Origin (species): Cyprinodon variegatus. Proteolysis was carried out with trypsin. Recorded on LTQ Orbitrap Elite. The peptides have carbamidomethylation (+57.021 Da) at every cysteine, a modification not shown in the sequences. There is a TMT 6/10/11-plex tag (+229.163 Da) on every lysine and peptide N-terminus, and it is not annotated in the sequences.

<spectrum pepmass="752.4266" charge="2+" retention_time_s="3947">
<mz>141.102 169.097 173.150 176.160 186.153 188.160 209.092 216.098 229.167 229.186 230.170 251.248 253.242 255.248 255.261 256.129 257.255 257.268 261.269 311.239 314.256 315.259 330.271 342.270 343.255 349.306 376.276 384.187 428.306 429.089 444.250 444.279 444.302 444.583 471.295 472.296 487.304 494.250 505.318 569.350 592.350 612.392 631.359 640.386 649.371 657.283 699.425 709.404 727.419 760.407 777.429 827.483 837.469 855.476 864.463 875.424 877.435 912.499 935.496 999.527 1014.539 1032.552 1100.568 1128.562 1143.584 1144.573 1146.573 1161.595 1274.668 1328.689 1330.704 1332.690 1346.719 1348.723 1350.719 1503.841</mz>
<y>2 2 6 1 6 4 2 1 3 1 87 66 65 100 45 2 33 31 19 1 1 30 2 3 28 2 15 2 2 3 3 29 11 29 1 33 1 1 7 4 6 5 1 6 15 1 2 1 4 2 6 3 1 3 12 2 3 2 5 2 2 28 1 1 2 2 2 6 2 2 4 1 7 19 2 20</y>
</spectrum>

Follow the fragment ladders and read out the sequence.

The precursor ion at m/z 752.4266 carries charge 2+, so its neutral mass is 1502.839 Da.

y-ion series, C-terminus onward, starting at 19.018 (water plus a proton):
y1 376.276: +357.258 = K(+229.16)
y2 505.318: +129.042 = E
y3 592.350: +87.032 = S
y4 649.371: +57.021 = G
y5 777.429: +128.058 = Q
y6 864.463: +87.034 = S
y7 935.496: +71.033 = A
y8 1032.552: +97.056 = P
y9 1161.595: +129.043 = E
Subtracting the last y ion from MH+: 342.25 = L/I with the terminal +229.16

We read the b series from the N-terminus, starting from a proton (1.007):
b1 343.255: +342.248 = L/I with the terminal +229.16
b2 472.296: +129.041 = E
b3 569.350: +97.054 = P
b4 640.386: +71.036 = A
b5 727.419: +87.033 = S
b6 855.476: +128.057 = Q
b7 912.499: +57.023 = G
b8 999.527: +87.028 = S
b9 1128.562: +129.035 = E
From: last b ion; to: whole peptide (MH+ - H2O); difference: 357.27 = K(+229.16)

IEPASQGSEK matches; calculated mass 1502.835 Da. Caveat: nothing in these steps tells L from I.

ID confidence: confident, 99%
Peak annotations: [(230.170, "whole tag"), (256.129, "internal PAS"), (315.259, "a1+"), (343.255, "b1+"), (376.276, "y1+"), (384.187, "internal PASQ"), (444.302, "a2+"), (472.296, "b2+"), (487.304, "y2-H2O+"), (505.318, "y2+"), (569.350, "b3+"), (592.350, "y3+"), (612.392, "a4+"), (631.359, "y4-H2O+"), (640.386, "b4+"), (649.371, "y4+"), (699.425, "a5+"), (709.404, "b5-H2O+"), (727.419, "b5+"), (760.407, "y5-NH3+"), (777.429, "y5+"), (827.483, "a6+"), (837.469, "b6-H2O+"), (855.476, "b6+"), (864.463, "y6+"), (912.499, "b7+"), (935.496, "y7+"), (999.527, "b8+"), (1014.539, "y8-H2O+"), (1032.552, "y8+"), (1128.562, "b9+"), (1143.584, "y9-H2O+"), (1144.573, "y9-NH3+"), (1161.595, "y9+"), (1503.841, "parent+")]